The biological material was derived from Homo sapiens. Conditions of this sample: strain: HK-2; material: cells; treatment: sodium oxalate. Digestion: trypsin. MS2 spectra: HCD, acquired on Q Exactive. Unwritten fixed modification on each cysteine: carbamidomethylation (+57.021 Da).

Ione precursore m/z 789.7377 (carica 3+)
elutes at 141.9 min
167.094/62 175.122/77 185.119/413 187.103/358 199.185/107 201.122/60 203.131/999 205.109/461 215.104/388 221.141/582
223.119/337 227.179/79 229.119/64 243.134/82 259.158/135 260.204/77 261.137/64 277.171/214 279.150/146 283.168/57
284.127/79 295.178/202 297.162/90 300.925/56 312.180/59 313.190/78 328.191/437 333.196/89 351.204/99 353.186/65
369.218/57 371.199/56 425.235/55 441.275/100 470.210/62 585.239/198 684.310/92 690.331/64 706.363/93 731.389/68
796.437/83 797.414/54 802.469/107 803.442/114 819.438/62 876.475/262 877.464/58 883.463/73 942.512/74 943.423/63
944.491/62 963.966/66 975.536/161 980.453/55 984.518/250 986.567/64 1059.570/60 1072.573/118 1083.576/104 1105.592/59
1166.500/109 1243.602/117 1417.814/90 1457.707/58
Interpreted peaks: y2 = 260.204, y6 = 796.437, y7 = 883.463, y8 = 984.518, y9 = 1083.576, y10 = 1243.602, y12 = 1457.707, y16++ = 963.966, b2 = 215.104, b3 = 328.191, b4 = 441.275, b7-H2O = 706.363
Proposed peptides: {"DVLLPGEWDVCVTSYEMLIK": "90%"}
PTMs: only the fixed ones; Elemental formula: C107H167N23O33S2; Matched intensity: 20%; Bonds covered: 10 of 19; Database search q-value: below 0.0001; Organism: Homo sapiens; Precursor neutral mass: 2366.191 Da; Residues whose order the peaks leave open: D1-V2, P5-W8, D9-V10, Y15-L18, I19-K20